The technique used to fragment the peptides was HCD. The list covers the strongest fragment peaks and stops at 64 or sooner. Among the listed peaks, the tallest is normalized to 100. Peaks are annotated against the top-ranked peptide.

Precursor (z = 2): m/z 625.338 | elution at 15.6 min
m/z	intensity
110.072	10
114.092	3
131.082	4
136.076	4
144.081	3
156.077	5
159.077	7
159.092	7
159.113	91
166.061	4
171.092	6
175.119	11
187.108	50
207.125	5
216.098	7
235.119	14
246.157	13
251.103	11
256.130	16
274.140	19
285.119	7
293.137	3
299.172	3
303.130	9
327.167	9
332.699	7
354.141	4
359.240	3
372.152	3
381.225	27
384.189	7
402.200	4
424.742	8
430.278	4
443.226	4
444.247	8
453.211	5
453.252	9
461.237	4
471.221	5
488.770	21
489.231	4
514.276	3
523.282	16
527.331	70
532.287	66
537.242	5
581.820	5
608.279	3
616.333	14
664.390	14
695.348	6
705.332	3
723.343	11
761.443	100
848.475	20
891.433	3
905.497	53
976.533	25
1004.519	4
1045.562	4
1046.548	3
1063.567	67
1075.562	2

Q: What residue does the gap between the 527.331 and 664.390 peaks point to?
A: The observed gap, 137.059, agrees with the residue mass of histidine (H), 137.059.

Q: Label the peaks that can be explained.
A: y1 +R = 175.119 | y2 +A = 246.157 | y3 +I = 359.240 | y4 +A = 430.278 | y5 +P = 527.331 | y6 +H = 664.390 | y6^2 = 332.699 | y7 +P = 761.443 | y7^2 = 381.225 | y8 +S = 848.475 | y8^2 = 424.742 | y9 +G = 905.497 | y9^2 = 453.252 | y10 +A = 976.533 | y10^2 = 488.770 | y11 +S = 1063.567 | y11^2 = 532.287 | y12^2 +V = 581.820 | b2 +SV = 187.108 | b3 +S = 274.140 | b5 +AG = 402.200 | b6 +S = 489.231 | b8 +PH = 723.343 | b10 +PA = 891.433 | b11 +I = 1004.519 | b12 +A = 1075.562 | y9-18^2 = 444.247 | y11-18 = 1045.562 | y11-17 = 1046.548 | y11-18^2 = 523.282 | b3-18 = 256.130 | b4-18 = 327.167 | b5-18 = 384.189 | b6-18 = 471.221 | b8-18 = 705.332 | a2 = 159.113 | a6 = 461.237 | a8 = 695.348 | precursor-18^2 = 616.333 | SA-28 internal = 131.082 | SA internal = 159.077 | PH-28 internal = 207.125 | SAG internal = 216.098 | PH internal = 235.119 | SAGS internal = 303.130 | imm. H = 110.072

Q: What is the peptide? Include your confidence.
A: SVSAGSPHPAIAR (confidence 99%)